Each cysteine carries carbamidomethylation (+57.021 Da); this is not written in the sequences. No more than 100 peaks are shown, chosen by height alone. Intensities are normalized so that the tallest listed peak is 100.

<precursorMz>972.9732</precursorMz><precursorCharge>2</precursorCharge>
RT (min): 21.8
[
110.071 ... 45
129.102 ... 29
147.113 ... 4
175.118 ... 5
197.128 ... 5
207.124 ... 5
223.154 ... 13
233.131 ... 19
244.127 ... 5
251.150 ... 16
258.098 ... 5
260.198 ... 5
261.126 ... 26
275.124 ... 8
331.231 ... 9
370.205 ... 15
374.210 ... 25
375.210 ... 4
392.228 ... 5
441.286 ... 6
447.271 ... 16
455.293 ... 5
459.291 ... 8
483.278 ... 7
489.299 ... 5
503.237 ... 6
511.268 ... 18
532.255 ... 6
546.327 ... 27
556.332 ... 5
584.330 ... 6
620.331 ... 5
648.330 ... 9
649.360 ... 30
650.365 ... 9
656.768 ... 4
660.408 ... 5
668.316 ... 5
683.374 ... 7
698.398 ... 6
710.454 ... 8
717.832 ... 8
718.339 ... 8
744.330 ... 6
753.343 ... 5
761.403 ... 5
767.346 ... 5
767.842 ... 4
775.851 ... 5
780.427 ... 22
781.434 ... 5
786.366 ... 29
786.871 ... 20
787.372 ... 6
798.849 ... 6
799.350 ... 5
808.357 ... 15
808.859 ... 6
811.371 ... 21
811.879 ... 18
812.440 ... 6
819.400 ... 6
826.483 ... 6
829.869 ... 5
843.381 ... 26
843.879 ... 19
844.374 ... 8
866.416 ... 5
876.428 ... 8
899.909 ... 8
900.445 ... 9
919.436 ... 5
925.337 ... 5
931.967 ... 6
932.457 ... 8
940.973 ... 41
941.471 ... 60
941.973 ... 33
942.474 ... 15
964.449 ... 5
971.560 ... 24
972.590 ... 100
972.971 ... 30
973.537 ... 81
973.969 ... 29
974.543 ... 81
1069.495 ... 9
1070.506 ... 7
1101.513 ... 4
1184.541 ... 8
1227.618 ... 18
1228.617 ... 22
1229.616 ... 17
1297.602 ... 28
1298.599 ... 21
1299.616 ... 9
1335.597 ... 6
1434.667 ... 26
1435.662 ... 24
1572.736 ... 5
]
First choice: M[Oxidation]IIHHLDECPHSQALK, 99%
Calculated monoisotopic mass: 1943.9346 Da
Matched intensity: 52%
Protein: Anterior gradient protein 2 homolog (AGR2, O95994)
Organism: Homo sapiens
Observed mass: 1943.932 Da
Order not fixed by the main ion series: M1-I2
Explained peaks:
* 941.471 = b8-CH4SO
* 110.071 = H immonium
* 940.973 = precursor-CH4SO 2+
* 972.971 = precursor 2+
* 786.366 = y13 2+
* 129.102 = y1-H2O
* 1297.602 = y11
* 546.327 = y5
* 843.381 = b14 2+
* 261.126 = b2
* 1434.667 = y12
* 374.210 = b3
* 1435.662 = y12 13C
* 780.427 = y7
* 1298.599 = y11 13C
* 786.871 = y13 2+ 13C
* 843.879 = b14 2+ 13C
* 233.131 = a2
* 511.268 = b4
* 447.271 = b4-CH4SO
* 251.150 = int IH
* 942.474 = b8-CH4SO 13C
* 223.154 = int IH-CO
* 331.231 = y3
* 1069.495 = y9
* 648.330 = b5
* 718.339 = y12 2+ 13C
* 844.374 = b14 2+ 13C2
* 876.428 = b7
* 275.124 = int HH
* 1184.541 = y10
* 899.909 = b15 2+
* 459.291 = y4
* 717.832 = y12 2+
* 1070.506 = y9 13C
* 683.374 = y6
* 584.330 = b5-CH4SO
* 787.372 = y13 2+ 13C2
* 503.237 = b8 2+
* 798.849 = b13-H2O 2+
* 812.440 = b7-CH4SO
* 799.350 = b13-H2O 2+ 13C
* 964.449 = precursor-NH3 2+
* 197.128 = b2-CH4SO
* 620.331 = a5
* 260.198 = y2
* 761.403 = b6
* 781.434 = y7 13C
* 147.113 = y1
* 375.210 = b3 13C

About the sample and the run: Sample origin: Homo sapiens. Recorded for this sample: run type: fraction series; strain: MHCC97H; material: cells; health: hepatocellular carcinoma; method: Q Exactive, data-dependent LC-MS/MS. Tandem mass spectra were obtained by HCD.